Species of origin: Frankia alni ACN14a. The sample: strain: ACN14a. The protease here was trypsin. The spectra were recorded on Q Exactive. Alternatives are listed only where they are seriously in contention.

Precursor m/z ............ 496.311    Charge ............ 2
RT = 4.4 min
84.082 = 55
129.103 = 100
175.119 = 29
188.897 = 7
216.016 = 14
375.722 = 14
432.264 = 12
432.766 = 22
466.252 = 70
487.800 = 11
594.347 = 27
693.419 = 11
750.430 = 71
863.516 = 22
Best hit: KLGVKPGHR (prob. 99%)
Molecular formula: C44H78N16O10
Matched intensity: 69%
Protein match: DUF3052 domain-containing protein (FRAAL0173, Q0RU91)
Residues: 19-27
Protein's organism: Frankia alni
Precursor neutral mass: 990.607 Da
Ion assignments: [(84.082, "Imm-K-NH3"), (175.119, "y(1)"), (375.722, "y(7)²⁺"), (432.264, "y(8)²⁺"), (466.252, "y(4)"), (487.800, "p-NH3²⁺"), (594.347, "y(5)"), (693.419, "y(6)"), (750.430, "y(7)"), (863.516, "y(8)")]